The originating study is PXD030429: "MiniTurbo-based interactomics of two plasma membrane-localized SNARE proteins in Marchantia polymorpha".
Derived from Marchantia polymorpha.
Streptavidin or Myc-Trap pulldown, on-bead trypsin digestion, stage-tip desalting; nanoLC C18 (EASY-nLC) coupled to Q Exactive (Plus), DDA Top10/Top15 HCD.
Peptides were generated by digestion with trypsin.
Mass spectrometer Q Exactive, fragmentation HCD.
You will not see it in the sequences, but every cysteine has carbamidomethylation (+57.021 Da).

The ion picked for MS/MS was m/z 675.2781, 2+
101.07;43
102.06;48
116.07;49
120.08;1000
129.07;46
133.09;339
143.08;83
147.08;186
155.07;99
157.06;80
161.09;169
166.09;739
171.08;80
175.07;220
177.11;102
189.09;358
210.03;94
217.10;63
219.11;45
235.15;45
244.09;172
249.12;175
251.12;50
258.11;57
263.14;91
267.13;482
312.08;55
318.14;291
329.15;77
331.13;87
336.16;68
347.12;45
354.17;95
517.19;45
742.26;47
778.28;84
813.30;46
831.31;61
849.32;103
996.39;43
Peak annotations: 166.09 (y1), 267.13 (y2), 354.17 (y3), 175.07 (b2), 778.28 (b8), 849.32 (b9), 996.39 (b10), 249.12 (y2-H2O), 336.16 (y3-H2O), 157.06 (b2-H2O), 244.09 (b3-H2O), 331.13 (b4-H2O), 831.31 (b9-H2O), 147.08 (a2), 161.09 (int. ST-CO), 171.08 (int. ST-H2O), 189.09 (int. ST), 219.11 (int. AF), 258.11 (int. QE), 329.15 (int. QEA), 347.12 (int. SSGD), 101.07 (immonium Q), 102.06 (immonium E), 120.08 (immonium F)
Possible identities: {"SSSSGDQEAFSTF": "firm, 99%"}
Mods: none; Theoretical neutral mass: 1348.5419 Da; Bonds covered: 6 of 12; From protein: Tubulin alpha chain (AXG93_2953s1050, A0A176WM50); Cleavage: one end was not made by the enzyme; Order not shown by the fragments: S3-E8